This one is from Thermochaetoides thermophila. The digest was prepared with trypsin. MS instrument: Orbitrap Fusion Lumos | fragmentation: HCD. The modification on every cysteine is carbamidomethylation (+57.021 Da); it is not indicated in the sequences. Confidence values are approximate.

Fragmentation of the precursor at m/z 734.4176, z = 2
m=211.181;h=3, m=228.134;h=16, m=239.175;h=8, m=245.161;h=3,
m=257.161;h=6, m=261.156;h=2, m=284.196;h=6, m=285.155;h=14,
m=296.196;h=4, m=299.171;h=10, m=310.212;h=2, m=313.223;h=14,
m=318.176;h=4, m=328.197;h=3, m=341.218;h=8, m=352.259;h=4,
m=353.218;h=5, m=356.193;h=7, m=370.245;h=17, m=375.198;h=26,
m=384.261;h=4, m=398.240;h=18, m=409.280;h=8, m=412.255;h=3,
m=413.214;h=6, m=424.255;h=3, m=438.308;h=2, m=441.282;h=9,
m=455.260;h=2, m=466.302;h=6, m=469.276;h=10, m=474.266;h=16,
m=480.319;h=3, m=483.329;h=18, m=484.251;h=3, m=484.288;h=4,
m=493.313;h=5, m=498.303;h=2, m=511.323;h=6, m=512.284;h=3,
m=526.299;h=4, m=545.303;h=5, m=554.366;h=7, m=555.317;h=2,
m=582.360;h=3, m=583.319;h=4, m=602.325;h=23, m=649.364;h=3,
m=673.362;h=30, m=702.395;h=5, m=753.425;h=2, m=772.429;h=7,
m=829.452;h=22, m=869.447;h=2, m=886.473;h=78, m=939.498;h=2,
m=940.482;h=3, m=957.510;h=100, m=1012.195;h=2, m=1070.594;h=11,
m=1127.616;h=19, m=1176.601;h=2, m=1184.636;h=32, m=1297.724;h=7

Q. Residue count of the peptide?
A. 18 residues.

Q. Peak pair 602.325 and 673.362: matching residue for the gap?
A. The peaks are 71.037 apart, matching alanine (A) with residue mass 71.037.

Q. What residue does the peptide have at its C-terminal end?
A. K (lysine).

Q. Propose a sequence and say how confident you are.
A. GILGGIAGGVAGAVGGNK (0.99)

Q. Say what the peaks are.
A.
957.510 → y12
886.473 → y11
1184.636 → y15
673.362 → y8
375.198 → y4
602.325 → y7
829.452 → y10
1127.616 → y14
398.240 → b5
483.329 → a6
370.245 → a5
228.134 → LGG internal
474.266 → y5
285.155 → AGGV internal
313.223 → a4
1070.594 → y13
299.171 → GGIA internal
341.218 → b4
554.366 → a7
772.429 → y9
1297.724 → y16
511.323 → b6
284.196 → b3
545.303 → y6
493.313 → b6-H2O
318.176 → y3
649.364 → y16 2+
940.482 → y12-NH3
582.360 → b7
261.156 → y2
869.447 → y11-NH3